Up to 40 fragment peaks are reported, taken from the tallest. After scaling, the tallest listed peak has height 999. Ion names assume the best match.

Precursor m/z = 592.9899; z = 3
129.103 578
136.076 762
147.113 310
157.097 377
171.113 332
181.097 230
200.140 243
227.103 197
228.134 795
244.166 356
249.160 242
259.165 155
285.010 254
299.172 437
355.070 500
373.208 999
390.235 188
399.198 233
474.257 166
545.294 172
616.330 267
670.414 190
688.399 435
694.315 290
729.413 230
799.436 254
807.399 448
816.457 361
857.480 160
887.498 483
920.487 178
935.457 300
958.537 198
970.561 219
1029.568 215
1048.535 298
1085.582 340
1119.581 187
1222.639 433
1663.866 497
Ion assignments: y1 147.11; y3 373.21; y4 474.26; y5 545.29; y6 616.33; y7 729.41; y8 857.48; y9 970.56; y10 1085.58; y11 1222.64; y16 1663.87; b2 171.11; b8 807.40; b9 920.49; b10 1048.54; y1-H2O 129.10
Candidate: IGAAELHDIQLAATPEK
Confidence: 99%
Mods: none; Bond coverage: 12 of 16; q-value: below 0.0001; Precursor neutral mass: 1775.948 Da; Order not fixed by the main ion series: A3-L6, P15-E16

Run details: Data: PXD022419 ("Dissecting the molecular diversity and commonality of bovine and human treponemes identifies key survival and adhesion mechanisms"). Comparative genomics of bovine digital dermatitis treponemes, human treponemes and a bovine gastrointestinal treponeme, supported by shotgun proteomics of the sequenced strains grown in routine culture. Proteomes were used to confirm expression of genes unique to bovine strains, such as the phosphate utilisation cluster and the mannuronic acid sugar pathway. Conditions of this sample: organism: Treponema phagedenis; material: cell pellet. Enzymatic digestion was performed using trypsin. Instrument of acquisition: Q Exactive.